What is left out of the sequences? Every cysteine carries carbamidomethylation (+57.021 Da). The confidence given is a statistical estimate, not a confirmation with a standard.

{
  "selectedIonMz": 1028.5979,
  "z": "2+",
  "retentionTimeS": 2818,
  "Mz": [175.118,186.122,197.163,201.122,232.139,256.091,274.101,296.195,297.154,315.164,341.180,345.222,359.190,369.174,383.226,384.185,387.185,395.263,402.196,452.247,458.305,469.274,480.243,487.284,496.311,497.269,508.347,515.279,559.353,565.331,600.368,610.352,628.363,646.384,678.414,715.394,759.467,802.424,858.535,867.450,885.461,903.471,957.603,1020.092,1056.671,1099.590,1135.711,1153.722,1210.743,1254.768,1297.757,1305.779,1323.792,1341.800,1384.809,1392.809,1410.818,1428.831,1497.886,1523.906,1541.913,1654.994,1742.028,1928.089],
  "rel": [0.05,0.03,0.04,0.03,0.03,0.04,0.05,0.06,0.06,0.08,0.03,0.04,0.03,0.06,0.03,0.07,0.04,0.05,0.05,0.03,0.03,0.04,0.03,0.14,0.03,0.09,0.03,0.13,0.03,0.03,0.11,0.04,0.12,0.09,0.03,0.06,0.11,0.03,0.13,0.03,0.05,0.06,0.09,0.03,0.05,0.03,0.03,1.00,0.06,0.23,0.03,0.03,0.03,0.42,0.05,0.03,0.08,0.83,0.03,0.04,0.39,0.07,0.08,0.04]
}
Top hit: KGESLLSSTPVVVLSTILGR
Confidence in the match: very strong, 99%
Modified residues: none | Matched intensity: 90% | Bonds covered: 19 of 19 | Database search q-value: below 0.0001 | Protein: Aconitase (Fjoh_1951, A5FII7) | Position in protein: 876-895
Assigned peaks: 175.118 is y1 | 186.122 is b2 | 201.122 is int SL | 232.139 is y2 | 256.091 is int GES-18 | 274.101 is int GES | 296.195 is int PVV | 297.154 is b3-18 | 315.164 is b3 | 345.222 is y3 | 384.185 is b4-18 | 387.185 is int GESL | 395.263 is int PVVV | 402.196 is b4 | 458.305 is y4 | 487.284 is a5 | 497.269 is b5-18 | 508.347 is int PVVVL | 515.279 is b5 | 559.353 is y5 | 600.368 is a6 | 610.352 is b6-18 | 628.363 is b6 | 646.384 is y6 | 715.394 is b7 | 759.467 is y7 | 802.424 is b8 | 858.535 is y8 | 885.461 is b9-18 | 903.471 is b9 | 957.603 is y9 | 1020.092 is precursor-17^2+ | 1056.671 is y10 | 1099.590 is b11 | 1135.711 is y11-18 | 1153.722 is y11 | 1254.768 is y12 | 1323.792 is y13-18 | 1341.800 is y13 | 1392.809 is b14-18 | 1410.818 is b14 | 1428.831 is y14 | 1523.906 is y15-18 | 1541.913 is y15 | 1654.994 is y16 | 1742.028 is y17 | 1928.089 is y19

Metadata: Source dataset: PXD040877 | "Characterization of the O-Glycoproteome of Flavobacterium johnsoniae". The sample is from Flavobacterium johnsoniae UW101. enzyme=trypsin. The peptides were measured on Orbitrap Fusion Lumos.